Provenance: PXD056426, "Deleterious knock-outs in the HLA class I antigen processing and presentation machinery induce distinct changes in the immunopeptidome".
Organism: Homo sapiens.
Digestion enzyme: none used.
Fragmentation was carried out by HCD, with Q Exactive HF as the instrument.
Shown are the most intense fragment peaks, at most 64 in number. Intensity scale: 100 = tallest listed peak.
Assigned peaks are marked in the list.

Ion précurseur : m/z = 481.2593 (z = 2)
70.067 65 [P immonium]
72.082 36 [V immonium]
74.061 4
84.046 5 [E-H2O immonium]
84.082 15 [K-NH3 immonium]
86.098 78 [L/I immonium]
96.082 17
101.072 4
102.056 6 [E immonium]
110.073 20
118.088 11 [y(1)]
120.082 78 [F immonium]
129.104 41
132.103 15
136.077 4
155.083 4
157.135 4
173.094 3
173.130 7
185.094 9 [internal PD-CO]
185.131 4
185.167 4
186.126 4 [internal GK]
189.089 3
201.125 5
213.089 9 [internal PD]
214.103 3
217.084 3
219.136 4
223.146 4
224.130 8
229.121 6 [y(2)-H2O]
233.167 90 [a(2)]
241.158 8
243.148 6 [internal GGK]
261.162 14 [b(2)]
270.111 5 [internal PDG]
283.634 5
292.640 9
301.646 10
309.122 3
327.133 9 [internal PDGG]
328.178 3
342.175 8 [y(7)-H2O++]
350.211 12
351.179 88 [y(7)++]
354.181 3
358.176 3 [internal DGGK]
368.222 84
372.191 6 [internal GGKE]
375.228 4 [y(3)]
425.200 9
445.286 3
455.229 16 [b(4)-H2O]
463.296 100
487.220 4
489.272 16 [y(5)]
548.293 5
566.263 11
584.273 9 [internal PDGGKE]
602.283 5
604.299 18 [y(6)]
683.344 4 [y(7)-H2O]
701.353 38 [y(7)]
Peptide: FLPDGGKEV
Confidence: confident, 99%
Formula: C44H68N10O14
Theoretical neutral mass: 960.4916 Da
Mass error: +12.9 ppm
Share of listed intensity explained: 60%
Cleavages seen: 5 of 8
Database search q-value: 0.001
From protein: Ribonuclease 3 (DROSHA, Q9NRR4)
Measured neutral mass: 960.504 Da